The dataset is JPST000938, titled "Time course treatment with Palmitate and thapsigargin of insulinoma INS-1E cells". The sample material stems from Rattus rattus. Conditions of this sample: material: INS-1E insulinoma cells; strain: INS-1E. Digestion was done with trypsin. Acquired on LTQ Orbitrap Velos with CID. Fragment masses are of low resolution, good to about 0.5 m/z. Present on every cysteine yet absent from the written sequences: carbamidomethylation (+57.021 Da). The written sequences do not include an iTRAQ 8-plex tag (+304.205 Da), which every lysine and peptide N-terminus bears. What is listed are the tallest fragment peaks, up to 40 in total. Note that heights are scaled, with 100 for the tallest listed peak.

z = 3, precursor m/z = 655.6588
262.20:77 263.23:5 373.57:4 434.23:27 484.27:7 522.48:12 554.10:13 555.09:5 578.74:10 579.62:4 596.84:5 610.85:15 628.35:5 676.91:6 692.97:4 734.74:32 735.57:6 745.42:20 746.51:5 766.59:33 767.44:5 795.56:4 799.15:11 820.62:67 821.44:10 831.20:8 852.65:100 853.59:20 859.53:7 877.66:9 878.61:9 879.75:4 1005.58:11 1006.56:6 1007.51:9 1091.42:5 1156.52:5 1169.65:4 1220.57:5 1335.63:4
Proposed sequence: M(ox)ERGPSELPVDGDSR (90%)
Modifications: oxidation on M1; Calculated mass: 1963.9576 Da; Precursor mass error: -1.5 ppm; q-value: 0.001; Neutral mass: 1963.955 Da
What each peak is: 262.20 y2, 373.57 y7 2+, 434.23 y4, 554.10 b7 2+, 610.85 b8 2+, 692.97 y13 2+, 745.42 y7, 746.51 y7 iso1, 766.59 b11 2+, 852.65 b13 2+, 1220.57 b8